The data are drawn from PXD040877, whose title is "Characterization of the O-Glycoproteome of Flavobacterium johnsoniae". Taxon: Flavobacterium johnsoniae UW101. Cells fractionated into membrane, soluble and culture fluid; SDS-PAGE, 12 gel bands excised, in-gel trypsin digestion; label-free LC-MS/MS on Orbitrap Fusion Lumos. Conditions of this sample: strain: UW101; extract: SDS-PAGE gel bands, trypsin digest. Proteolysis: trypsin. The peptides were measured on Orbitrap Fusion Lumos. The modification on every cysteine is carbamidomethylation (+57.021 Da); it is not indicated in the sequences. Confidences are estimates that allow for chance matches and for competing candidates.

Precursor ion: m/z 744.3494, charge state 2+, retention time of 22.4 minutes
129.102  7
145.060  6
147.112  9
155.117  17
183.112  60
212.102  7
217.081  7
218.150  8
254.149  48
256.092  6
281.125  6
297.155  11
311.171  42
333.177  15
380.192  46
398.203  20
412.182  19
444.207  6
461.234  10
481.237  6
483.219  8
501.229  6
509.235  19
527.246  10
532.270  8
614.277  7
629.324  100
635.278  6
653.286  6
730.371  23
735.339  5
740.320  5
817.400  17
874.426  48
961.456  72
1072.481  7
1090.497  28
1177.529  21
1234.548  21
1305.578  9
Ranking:
1) (+26)-VGAGSESGSTPAQDAK (prob. 90%)
Modified residues: an acetaldehyde adduct on the N-terminus
Error: -3.8 ppm
Explained intensity: 95%
Bond coverage: 14 of 15
Species: Flavobacterium johnsoniae
Measured neutral mass: 1486.684 Da
Matched peaks:
129.102  7 = y1-18
145.060  6 = internal-GS
147.112  9 = y1
155.117  17 = a2
183.112  60 = b2
212.102  7 = ?
217.081  7 = internal-SE
218.150  8 = y2
254.149  48 = b3
256.092  6 = ?
281.125  6 = ?
297.155  11 = internal-PAQ
311.171  42 = b4
333.177  15 = y3
380.192  46 = b5-18
398.203  20 = b5
412.182  19 = internal-PAQD
444.207  6 = y4-17
461.234  10 = y4
481.237  6 = ?
483.219  8 = internal-PAQDA
501.229  6 = ?
509.235  19 = b6-18
527.246  10 = b6
532.270  8 = y5
614.277  7 = b7
629.324  100 = y6
635.278  6 = ?
653.286  6 = b8-18
730.371  23 = y7
735.339  5 = parent-18^2
740.320  5 = b9-18
817.400  17 = y8
874.426  48 = y9
961.456  72 = y10
1072.481  7 = y11-18
1090.497  28 = y11
1177.529  21 = y12
1234.548  21 = y13
1305.578  9 = y14